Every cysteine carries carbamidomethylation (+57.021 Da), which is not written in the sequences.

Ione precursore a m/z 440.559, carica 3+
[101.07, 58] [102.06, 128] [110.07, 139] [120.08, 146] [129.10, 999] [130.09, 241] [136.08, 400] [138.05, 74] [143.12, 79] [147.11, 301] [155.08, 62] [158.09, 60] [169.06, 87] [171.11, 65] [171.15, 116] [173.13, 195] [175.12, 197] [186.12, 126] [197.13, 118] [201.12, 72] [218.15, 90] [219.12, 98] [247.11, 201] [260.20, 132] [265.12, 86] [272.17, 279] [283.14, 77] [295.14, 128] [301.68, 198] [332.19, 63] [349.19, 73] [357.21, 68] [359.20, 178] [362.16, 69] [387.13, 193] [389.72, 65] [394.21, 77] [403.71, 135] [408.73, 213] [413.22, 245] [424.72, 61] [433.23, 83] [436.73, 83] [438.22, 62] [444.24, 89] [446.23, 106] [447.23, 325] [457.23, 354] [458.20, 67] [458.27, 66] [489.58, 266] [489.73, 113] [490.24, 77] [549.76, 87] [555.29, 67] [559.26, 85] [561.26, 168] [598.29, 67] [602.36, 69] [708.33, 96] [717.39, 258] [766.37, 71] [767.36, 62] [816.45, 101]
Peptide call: DGAM(ox)IVDGREIK
Estimated confidence: 90%
Mods: oxidation on M4 | Theoretical neutral mass: 1318.6551 Da | Measured neutral mass: 1318.655 Da
Peak labels: [(129.10, "y1-H2O"), (147.11, "y1"), (717.39, "y6"), (130.09, "y1-NH3"), (408.73, "y7(2+)"), (301.68, "y5(2+)"), (359.20, "y6(2+)"), (260.20, "y2"), (102.06, "imm. E"), (816.45, "y7"), (602.36, "y5")]

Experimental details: organism=Moorella thermoacetica ATCC 39073. Sample conditions: strain: ATCC 39073; material: spores; treatment: sporulation at 55 °C; medium: meat liver agar; extract: total spore protein extract. Digestion of the proteins employed trypsin. Run on Exactive Plus, fragmented with HCD.